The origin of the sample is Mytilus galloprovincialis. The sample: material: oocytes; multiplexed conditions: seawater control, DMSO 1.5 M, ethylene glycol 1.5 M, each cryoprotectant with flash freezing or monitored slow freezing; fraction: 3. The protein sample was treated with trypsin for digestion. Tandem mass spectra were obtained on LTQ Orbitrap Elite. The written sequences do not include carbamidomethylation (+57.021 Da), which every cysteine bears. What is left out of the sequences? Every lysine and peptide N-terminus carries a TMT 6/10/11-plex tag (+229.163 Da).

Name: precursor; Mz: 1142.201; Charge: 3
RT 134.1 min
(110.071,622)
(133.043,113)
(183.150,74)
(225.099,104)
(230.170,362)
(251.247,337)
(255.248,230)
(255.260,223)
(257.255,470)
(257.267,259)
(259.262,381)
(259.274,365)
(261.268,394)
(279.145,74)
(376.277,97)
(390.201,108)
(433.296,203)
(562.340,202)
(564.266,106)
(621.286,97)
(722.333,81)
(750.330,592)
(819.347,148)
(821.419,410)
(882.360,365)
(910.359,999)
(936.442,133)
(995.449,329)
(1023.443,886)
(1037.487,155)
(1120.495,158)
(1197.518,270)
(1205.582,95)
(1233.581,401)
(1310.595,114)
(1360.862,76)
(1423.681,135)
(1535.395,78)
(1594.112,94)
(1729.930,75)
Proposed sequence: CSSGECIPLHSVCDGILLCTDGSDEGK [99%]
PTMs: only the fixed ones | Elemental formula: C134[13C]8H232N36[15N]2O51S4 | Calculated mass: 3423.5821 Da | Intensity explained: 67% | Precursor neutral mass: 3423.581 Da | Stretches of unproven order: H10-I16, G22-D24
Assignments: 110.07 [H immonium], 133.04 [C(cam) immonium], 225.10 [internal-HS], 230.17 [tag ion], 376.28 [y(1)], 390.20 [b(1)], 433.30 [y(2)], 562.34 [y(3)], 564.27 [b(3)], 621.29 [b(4)], 722.33 [a(5)], 750.33 [b(5)], 821.42 [y(6)], 882.36 [a(6)], 910.36 [b(6)], 936.44 [y(7)], 995.45 [a(7)], 1023.44 [b(7)], 1037.49 [y(8)], 1120.50 [b(8)], 1197.52 [y(9)], 1205.58 [a(9)], 1233.58 [b(9)], 1423.68 [y(11)]